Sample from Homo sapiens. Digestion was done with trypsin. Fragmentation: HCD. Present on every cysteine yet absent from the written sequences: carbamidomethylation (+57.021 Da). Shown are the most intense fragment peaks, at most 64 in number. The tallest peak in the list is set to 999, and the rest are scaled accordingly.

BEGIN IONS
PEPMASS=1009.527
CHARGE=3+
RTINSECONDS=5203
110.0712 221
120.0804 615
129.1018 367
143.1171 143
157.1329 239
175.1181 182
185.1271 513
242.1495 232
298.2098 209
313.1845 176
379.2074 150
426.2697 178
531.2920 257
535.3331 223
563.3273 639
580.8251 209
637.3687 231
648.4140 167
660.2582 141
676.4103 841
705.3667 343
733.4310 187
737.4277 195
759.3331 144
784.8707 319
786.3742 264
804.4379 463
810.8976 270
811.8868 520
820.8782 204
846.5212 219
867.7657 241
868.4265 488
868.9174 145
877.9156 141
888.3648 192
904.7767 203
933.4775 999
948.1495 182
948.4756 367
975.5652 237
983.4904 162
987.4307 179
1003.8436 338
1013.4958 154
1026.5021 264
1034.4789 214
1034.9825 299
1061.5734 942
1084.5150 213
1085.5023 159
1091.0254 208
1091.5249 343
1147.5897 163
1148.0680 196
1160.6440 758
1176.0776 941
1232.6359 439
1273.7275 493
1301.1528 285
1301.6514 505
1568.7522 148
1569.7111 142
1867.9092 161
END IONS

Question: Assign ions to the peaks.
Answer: 110.0712 immonium H, 157.1329 a2, 175.1181 y1, 185.1271 b2, 242.1495 internal LQ, 298.2098 b3, 379.2074 internal LQH, 426.2697 b4, 531.2920 y9++, 535.3331 a5, 563.3273 b5, 580.8251 y10++, 637.3687 y11++, 648.4140 a6, 676.4103 b6, 705.3667 y6, 733.4310 b7, 737.4277 y13++, 804.4379 y7, 811.8868 b15-H2O++, 820.8782 b15++, 846.5212 b8, 868.4265 b16-H2O++, 868.9174 b16-NH3++, 933.4775 y8, 948.1495 y25+++, 948.4756 y25+++ isotope, 975.5652 b9, 983.4904 b18++, 1003.8436 precursor-NH3+++, 1026.5021 y18++, 1061.5734 y9, 1091.0254 y19++, 1091.5249 y19++ isotope, 1160.6440 y10, 1176.0776 y21++, 1232.6359 y22++, 1273.7275 y11, 1301.1528 y23++, 1301.6514 y23++ isotope

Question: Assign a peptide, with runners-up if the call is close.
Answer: {"AILQHLGLESTCDDSIIVKEVCTVVAR": 0.99}